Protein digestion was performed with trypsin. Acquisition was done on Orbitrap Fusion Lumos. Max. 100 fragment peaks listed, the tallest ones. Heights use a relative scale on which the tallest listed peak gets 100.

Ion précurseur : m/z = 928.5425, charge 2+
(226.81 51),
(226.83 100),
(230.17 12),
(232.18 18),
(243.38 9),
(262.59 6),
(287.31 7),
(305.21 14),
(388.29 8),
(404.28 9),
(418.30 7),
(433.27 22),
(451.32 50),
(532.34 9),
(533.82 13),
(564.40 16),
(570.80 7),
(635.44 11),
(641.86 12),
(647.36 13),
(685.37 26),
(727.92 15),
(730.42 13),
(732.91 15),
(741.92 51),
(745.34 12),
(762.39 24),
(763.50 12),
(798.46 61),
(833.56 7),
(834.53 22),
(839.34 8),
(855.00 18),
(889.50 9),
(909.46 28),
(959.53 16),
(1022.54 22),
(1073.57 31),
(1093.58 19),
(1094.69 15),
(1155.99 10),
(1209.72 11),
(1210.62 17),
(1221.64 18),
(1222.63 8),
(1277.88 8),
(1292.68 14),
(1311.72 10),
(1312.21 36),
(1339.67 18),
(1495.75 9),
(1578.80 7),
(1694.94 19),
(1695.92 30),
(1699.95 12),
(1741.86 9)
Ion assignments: [(451.32, "y1+"), (564.40, "y2+"), (635.44, "y3+"), (763.50, "y4+"), (834.53, "y5+"), (1094.69, "y7+"), (1209.72, "y8+"), (433.27, "b1+"), (532.34, "b2+"), (647.36, "b3+"), (762.39, "b4+"), (909.46, "b5+"), (1022.54, "b6+"), (1093.58, "b7+"), (1221.64, "b8+"), (1292.68, "b9+"), (305.21, "whole tag")]
ID: (tmtpro)-QVDDFLAQALK(tmtpro)
Conf.: almost certain, 99%
Not ruled out: none
Mods: a TMTpro tag on the N-terminus and a TMTpro tag on K11; Calculated monoisotopic mass: 1855.0700 Da; Mass error: +0.2 ppm; Backbone bonds with an ion: 10 of 10; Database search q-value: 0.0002; Order not shown by the fragments: none